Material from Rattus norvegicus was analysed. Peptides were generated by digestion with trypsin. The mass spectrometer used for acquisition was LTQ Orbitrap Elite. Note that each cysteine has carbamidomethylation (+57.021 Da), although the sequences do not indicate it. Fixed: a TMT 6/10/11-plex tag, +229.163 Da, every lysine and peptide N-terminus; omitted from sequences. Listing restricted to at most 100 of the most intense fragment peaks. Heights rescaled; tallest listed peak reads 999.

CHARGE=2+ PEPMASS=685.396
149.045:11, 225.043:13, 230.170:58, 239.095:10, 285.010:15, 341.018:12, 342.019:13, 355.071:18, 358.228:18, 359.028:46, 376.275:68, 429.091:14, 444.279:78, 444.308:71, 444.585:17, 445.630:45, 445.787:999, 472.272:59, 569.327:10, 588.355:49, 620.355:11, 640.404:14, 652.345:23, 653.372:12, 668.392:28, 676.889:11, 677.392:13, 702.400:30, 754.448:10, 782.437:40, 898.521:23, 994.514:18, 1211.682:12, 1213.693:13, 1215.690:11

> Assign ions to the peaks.
230.170 = whole tag; 358.228 = b2; 376.275 = y1; 444.279 = a3; 472.272 = b3; 569.327 = b4; 588.355 = y3; 668.392 = b5; 676.889 = precursor-NH3²⁺; 677.392 = precursor-NH3²⁺ iso1; 702.400 = y4; 782.437 = b6; 898.521 = y6; 994.514 = b8

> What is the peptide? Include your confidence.
GANPVNPDK (99%)

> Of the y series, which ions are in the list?
y1, y3, y4 and y6.

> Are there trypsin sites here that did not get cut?
There are none.

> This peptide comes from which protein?
Multifunctional procollagen lysine hydroxylase and glycosyltransferase LH3 (Plod3, Q5U367), residues 33 to 41.

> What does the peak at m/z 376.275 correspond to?
m/z 376.275 is y1: the last residue (K), charge 1+.